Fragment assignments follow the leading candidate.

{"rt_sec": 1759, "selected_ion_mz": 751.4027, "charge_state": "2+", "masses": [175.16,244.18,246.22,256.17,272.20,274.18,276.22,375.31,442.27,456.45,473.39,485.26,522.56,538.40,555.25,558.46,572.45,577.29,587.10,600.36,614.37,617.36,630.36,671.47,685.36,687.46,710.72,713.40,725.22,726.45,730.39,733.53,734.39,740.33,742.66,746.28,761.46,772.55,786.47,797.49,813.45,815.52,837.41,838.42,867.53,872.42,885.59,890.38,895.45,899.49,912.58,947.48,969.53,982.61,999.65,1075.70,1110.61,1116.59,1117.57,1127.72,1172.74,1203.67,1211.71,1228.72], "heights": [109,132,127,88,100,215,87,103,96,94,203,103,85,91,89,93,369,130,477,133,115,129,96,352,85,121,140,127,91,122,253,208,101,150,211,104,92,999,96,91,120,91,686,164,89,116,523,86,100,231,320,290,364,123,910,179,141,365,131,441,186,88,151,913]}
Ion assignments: {"175.16": "y1", "473.39": "y4", "572.45": "y5", "671.47": "y6", "772.55": "y7", "885.59": "y8", "999.65": "y9", "1127.72": "y10", "1228.72": "y11", "375.31": "b3", "617.36": "b5", "730.39": "b6", "982.61": "y9-17", "256.17": "b2-18", "485.26": "b4-18", "600.36": "b5-17", "713.40": "b6-17", "813.45": "b7-18", "912.58": "b8-18", "246.22": "a2", "274.18": "b2 or y2", "1211.71": "y11-17 or b11-17", "742.66": "precursor-18^2+"}
Best hit: SE(+57.02)TQNLTVVQAVR [45%]; alternatively (+57.02)-SETQNLTVVQAVR [25%]; alternatively anything else [30%]
Neutral mass: 1500.791 Da

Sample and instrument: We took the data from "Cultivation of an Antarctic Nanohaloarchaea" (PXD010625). Digestion: trypsin. Measured on Orbitrap Fusion Lumos. Low-resolution MS/MS; allow 0.5 m/z on fragment masses.